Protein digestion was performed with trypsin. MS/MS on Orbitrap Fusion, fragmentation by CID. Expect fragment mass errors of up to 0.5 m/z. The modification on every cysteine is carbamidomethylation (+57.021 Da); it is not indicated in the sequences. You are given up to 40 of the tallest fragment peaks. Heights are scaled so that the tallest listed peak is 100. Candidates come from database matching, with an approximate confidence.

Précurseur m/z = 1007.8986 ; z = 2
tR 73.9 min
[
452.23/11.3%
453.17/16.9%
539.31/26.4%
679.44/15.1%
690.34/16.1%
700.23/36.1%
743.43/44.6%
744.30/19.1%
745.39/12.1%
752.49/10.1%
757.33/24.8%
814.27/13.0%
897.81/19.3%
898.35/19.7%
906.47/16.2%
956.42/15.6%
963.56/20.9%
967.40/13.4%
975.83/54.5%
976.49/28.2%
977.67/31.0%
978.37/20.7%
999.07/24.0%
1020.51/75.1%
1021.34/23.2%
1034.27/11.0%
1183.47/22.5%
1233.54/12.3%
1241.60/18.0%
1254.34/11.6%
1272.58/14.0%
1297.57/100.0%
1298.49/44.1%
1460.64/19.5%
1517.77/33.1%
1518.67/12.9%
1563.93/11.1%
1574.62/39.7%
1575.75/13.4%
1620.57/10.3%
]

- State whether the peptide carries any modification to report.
  Yes. Mods: oxidation on M15.

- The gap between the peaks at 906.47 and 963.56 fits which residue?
  The gap is 57.09, which matches glycine (G), residue mass 57.02.

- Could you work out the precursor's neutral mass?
  2013.783 Da, calculated as (m/z − 1.00728) × 2.

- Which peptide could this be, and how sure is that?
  {"YGGYGGYGGYGGYGM(+15.99)SGYGR": "confident"}

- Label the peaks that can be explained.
  452.23	y4
539.31	y5
690.34	a7
700.23	b7-H2O
743.43	y7
744.30	y7 13C
757.33	b8-H2O
814.27	b9-H2O
906.47	y8
963.56	y9
999.07	parent-H2O^2
1020.51	y10
1021.34	y10 13C
1183.47	y11
1272.58	b13
1297.57	y13
1298.49	y13 13C
1460.64	y14
1517.77	y15
1518.67	y15 13C
1574.62	y16
1575.75	y16 13C
1620.57	b17

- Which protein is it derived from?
  Uncharacterized protein (AB1Y20_014688, A0AB34IBK7), residues 294 to 313.

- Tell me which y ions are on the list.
  y4, y5, y7, y8, y9, y10, y11, y13, y14, y15 and y16.